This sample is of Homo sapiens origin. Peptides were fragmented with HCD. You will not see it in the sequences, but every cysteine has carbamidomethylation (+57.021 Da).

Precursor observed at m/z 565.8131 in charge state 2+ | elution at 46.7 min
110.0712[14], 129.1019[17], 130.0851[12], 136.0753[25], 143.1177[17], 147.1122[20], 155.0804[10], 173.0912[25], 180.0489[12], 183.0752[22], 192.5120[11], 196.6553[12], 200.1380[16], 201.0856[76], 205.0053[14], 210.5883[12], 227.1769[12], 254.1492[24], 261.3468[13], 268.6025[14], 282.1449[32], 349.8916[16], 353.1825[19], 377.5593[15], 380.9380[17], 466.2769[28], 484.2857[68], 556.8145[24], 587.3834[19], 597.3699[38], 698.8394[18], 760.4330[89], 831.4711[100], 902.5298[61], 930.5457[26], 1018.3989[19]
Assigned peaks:
  147.1122 y1 +K
  484.2857 y4 +HSL
  597.3699 y5 +L
  760.4330 y6 +Y
  831.4711 y7 +A
  930.5457 y8 +V
  201.0856 b2 +EA
  129.1019 y1-H2O
  130.0851 y1-NH3
  466.2769 y4-H2O
  183.0752 b2-H2O
  282.1449 b3-H2O
  353.1825 b4-H2O
  173.0912 a2
  110.0712 immonium H
  136.0753 immonium Y
Plausible peptides:
1. EAVAYLHSLK, 99%
Modified residues: none; Error: -1.3 ppm; Cleavages seen: 6 of 9; Protein's organism: Homo sapiens; Neutral mass: 1129.612 Da; Residues the ladder does not order: E1-A2, H7-L9